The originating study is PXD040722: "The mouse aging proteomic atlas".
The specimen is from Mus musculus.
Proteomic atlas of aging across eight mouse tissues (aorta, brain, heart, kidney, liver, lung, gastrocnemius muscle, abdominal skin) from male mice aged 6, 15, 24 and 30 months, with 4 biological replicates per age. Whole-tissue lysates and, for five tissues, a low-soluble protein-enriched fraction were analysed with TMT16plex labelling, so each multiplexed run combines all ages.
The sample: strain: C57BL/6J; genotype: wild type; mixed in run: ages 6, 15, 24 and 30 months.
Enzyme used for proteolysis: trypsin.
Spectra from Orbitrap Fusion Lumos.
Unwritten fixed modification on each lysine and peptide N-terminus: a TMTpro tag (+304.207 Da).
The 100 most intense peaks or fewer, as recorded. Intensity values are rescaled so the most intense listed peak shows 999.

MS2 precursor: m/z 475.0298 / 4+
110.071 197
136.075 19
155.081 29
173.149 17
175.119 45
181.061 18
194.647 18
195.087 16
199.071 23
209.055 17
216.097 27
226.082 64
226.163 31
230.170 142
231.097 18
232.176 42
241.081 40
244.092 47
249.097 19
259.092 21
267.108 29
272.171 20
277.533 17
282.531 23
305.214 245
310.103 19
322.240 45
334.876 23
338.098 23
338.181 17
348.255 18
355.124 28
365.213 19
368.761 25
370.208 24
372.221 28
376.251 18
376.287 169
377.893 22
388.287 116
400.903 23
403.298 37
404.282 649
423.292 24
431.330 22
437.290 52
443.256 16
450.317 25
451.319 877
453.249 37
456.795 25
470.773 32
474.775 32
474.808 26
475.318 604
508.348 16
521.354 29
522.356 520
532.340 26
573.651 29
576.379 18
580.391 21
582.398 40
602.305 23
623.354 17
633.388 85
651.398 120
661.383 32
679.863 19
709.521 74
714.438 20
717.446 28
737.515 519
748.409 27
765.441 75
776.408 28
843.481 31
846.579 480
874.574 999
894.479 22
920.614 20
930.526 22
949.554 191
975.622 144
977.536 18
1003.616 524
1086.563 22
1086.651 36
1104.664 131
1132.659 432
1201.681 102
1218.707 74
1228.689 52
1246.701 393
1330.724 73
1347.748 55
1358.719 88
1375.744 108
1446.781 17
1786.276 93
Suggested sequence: KHEENEAK
Reliability: 0.99
Modifications: only the fixed ones
Formula: C64[13C]21H140N16[15N]6O25
Precursor error: +0.8 ppm
Matched intensity: 65%
Bond coverage: 7 of 7
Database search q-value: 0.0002
Protein: Early endosome antigen 1 (Eea1, Q8BL66)
Neutral mass: 1896.090 Da
Order not shown by the fragments: none
Identified fragments: [(110.071, "Imm-H"), (216.097, "internal EN-28"), (226.082, "internal EN-18"), (226.163, "y(1)^2"), (231.097, "internal EE-28"), (241.081, "internal EE-18"), (244.092, "internal EN"), (249.097, "internal HE-18"), (259.092, "internal EE"), (267.108, "internal HE"), (305.214, "whole tag"), (451.319, "y(1)"), (470.773, "prec-17^4"), (522.356, "y(2)"), (633.388, "y(3)-18"), (651.398, "y(3)"), (679.863, "b(6)-17^2"), (709.521, "a(1)"), (737.515, "b(1)"), (748.409, "y(4)-17"), (765.441, "y(4)"), (846.579, "a(2)"), (874.574, "b(2)"), (894.479, "y(5)"), (975.622, "a(3)"), (1003.616, "b(3)"), (1104.664, "a(4)"), (1132.659, "b(4)"), (1218.707, "a(5)"), (1228.689, "b(5)-18"), (1246.701, "b(5)"), (1347.748, "a(6)"), (1358.719, "b(6)-17"), (1375.744, "b(6)"), (1446.781, "b(7)")]